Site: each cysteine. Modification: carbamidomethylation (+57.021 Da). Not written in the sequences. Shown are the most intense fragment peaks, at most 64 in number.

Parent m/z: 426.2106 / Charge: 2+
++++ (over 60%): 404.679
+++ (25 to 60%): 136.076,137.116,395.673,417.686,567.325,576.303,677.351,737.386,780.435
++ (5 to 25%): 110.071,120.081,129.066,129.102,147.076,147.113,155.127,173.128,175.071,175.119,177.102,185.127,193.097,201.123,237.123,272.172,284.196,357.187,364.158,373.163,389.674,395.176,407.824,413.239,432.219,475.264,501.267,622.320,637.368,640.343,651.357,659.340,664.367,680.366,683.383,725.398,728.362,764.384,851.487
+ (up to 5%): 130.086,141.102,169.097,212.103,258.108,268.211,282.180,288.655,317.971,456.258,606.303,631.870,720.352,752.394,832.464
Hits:
1. SSTYEVR[+10.0083] (99%)
Modifications: a heavy SILAC label on R7
Elemental formula: C29[13C]6H56N6[15N]4O14
Calculated monoisotopic mass: 850.4060 Da
Backbone bonds with an ion: 6 of 6
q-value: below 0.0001
From protein: Ubiquitin-like protein ISG15 (ISG15, P05161)
Location: 93-99
Species: Homo sapiens
Residues the ladder does not order: none
Peak identities: 185.127 (y1); 284.196 (y2); 413.239 (y3); 576.303 (y4); 288.655 (y4++); 677.351 (y5); 764.384 (y6); 175.071 (b2); 659.340 (y5-H2O); 258.108 (b3-H2O); 147.076 (a2); 136.076 (immonium Y)

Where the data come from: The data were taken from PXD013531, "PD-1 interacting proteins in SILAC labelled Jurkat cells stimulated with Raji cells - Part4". The origin of the sample is Homo sapiens. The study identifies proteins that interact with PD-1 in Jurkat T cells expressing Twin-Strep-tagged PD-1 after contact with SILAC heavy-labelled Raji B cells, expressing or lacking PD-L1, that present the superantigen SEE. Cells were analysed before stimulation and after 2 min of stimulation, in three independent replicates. Recorded for this sample: strain: Jurkat T cells with heavy-labelled Raji B cells; material: PD-1-OST affinity-purified complexes from cell lysate; extract: Strep-Tactin affinity purification. Enzyme used for proteolysis: trypsin. The mass spectrometer used for acquisition was Orbitrap Fusion Lumos. These are deconvoluted peaks, so an ion of higher charge, the precursor included, can appear at its 1+ m/z.